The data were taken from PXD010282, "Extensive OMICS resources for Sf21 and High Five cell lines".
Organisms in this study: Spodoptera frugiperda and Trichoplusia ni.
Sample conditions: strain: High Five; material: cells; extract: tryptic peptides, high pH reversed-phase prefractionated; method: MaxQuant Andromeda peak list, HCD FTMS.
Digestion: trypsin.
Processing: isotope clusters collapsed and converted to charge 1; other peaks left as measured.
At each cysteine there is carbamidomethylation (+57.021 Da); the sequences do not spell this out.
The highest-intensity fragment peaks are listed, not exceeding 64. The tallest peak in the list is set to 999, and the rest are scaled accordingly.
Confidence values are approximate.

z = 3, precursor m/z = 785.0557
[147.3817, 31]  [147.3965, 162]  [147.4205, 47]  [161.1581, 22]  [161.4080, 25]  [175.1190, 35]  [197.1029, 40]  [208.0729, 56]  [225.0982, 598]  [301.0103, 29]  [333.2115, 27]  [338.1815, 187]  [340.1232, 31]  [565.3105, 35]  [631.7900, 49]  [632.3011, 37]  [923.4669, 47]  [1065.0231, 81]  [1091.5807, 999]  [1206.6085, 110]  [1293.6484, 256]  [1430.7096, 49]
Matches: {"SHLQETVQHSDPSTQILYNR": "probable, 90%"}
Chemical formula: C100H157N31O35
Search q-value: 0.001
Observed mass: 2352.145 Da
Stretches of unproven order: S1-H2, Q4-Q8, P12-I16, L17-N19
Interpreted peaks: 175.1190 is y1, 565.3105 is y4, 1091.5807 is y9, 1206.6085 is y10, 1293.6484 is y11, 1430.7096 is y12, 1065.0231 is y18^2, 225.0982 is b2, 338.1815 is b3, 923.4669 is b8, 631.7900 is b11^2, 197.1029 is a2, 340.1232 is int. HSD